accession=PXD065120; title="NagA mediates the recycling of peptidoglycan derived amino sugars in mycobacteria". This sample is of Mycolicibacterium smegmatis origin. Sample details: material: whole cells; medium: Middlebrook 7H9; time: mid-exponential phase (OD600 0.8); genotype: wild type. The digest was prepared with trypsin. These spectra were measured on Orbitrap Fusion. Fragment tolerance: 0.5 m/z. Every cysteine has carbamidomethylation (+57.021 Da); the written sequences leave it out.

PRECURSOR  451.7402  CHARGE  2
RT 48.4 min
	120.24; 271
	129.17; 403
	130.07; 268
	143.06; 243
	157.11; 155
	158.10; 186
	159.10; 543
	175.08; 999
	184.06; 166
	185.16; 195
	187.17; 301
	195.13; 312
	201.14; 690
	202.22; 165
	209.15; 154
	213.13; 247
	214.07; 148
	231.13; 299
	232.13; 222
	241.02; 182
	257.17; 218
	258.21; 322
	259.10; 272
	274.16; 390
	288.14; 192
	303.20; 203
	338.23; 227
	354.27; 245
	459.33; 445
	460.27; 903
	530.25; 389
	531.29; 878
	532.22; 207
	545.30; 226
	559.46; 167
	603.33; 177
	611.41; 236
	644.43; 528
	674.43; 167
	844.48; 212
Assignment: EELAWVR (prob. 99%)
Modifications: none; Molecular formula: C41H63N11O12; Precursor error: +0.1 ppm; Bond coverage: 5 of 6; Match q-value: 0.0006; Taxon: Mycolicibacterium smegmatis; Order taken from the database: none
Identified fragments:
y1: 175.08
y2: 274.16
y3: 460.27
y4: 531.29
y5: 644.43
b2: 259.10
y1-H2O: 157.11
y1-NH3: 158.10
y2-NH3: 257.17
b2-H2O: 241.02
b3-H2O: 354.27
a2: 231.13
imm W: 159.10
y4 iso1: 532.22